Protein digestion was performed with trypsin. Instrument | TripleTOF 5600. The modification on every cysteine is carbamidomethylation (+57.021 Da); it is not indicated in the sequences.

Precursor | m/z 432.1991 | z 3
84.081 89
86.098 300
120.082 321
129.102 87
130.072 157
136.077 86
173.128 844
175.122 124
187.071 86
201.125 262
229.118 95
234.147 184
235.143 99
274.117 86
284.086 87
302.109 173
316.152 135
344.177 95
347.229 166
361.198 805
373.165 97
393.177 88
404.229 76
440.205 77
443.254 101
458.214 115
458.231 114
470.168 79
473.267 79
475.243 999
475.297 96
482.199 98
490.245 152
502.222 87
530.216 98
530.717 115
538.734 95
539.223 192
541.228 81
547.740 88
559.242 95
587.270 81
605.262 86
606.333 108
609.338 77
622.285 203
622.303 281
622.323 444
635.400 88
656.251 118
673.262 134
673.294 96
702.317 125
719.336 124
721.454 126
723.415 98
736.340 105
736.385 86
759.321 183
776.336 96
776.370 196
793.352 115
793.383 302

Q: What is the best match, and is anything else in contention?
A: SLDGEGNFNWR
Confidence: very high, 99%
Alternative assignments: none close

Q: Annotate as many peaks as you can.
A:
86.098,imm. L/I
120.082,imm. F
173.128,a2
175.122,y1
187.071,int GE
201.125,b2
229.118,int LD
316.152,b3
344.177,y2-NH3
361.198,y2
373.165,b4
458.214,y3-NH3
475.243,y3
502.222,b5
538.734,y9-H2O²⁺
539.223,y9-NH3²⁺
541.228,b6-H2O
547.740,y9²⁺
559.242,b6
622.303,y4
656.251,b7-NH3
673.294,b7
719.336,y5-NH3
736.340,y5
776.336,y6-NH3
793.383,y6

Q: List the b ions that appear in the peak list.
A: b2, b3, b4, b5, b6 and b7.

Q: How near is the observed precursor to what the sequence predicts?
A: The calculated m/z comes out at 432.1985, for an error of +1.3 ppm.

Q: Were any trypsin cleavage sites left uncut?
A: Count: 0.